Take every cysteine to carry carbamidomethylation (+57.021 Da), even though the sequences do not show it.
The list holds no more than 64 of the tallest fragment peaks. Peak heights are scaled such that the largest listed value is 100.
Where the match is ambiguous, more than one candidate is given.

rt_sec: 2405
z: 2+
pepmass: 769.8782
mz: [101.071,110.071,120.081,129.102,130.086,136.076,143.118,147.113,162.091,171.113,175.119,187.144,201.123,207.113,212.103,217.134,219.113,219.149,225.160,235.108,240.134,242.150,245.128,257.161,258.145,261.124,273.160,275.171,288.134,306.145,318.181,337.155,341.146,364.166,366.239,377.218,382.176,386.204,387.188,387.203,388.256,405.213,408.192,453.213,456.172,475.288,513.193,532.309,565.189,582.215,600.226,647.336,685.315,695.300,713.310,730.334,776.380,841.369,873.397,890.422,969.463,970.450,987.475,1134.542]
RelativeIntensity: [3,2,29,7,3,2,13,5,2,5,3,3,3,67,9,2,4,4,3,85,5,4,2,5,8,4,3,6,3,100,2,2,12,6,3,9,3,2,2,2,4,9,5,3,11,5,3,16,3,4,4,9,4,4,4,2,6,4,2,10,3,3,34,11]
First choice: SFAVFPNEDGSLQK 0.99
Formula: C69H103N17O23
Calculated mass: 1537.7413 Da
Precursor error: +0.4 ppm
Source protein: Heme-binding protein 1 (HEBP1, Q9NRV9)
Measured neutral mass: 1537.742 Da
Explained peaks: 101.071 (immonium Q) | 120.081 (immonium F) | 129.102 (y1-18) | 130.086 (y1-17) | 143.118 (int(AV-28)) | 147.113 (y1) | 171.113 (int(AV)) | 201.123 (int(SL)) | 207.113 (a2) | 212.103 (int(PN)) | 217.134 (int(FP-28)) | 219.113 (int(FA)) | 235.108 (b2) | 242.150 (int(LQ)) | 245.128 (int(FP)) | 257.161 (y2-18) | 258.145 (y2-17) | 275.171 (y2) | 288.134 (b3-18) | 306.145 (b3) | 318.181 (int(FAV)) | 341.146 (int(PNE)) | 377.218 (a4) | 386.204 (int(GSLQ)) | 387.203 (b4-18) | 388.256 (y3) | 405.213 (b4) | 456.172 (int(PNED)) | 475.288 (y4) | 513.193 (int(PNEDG)) | 532.309 (y5) | 600.226 (int(PNEDGS)) | 647.336 (y6) | 776.380 (y7) | 873.397 (y8-17) | 890.422 (y8) | 969.463 (y9-18) | 970.450 (y9-17) | 987.475 (y9) | 1134.542 (y10)

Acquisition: Organism: Homo sapiens. Fragmentation was done with HCD.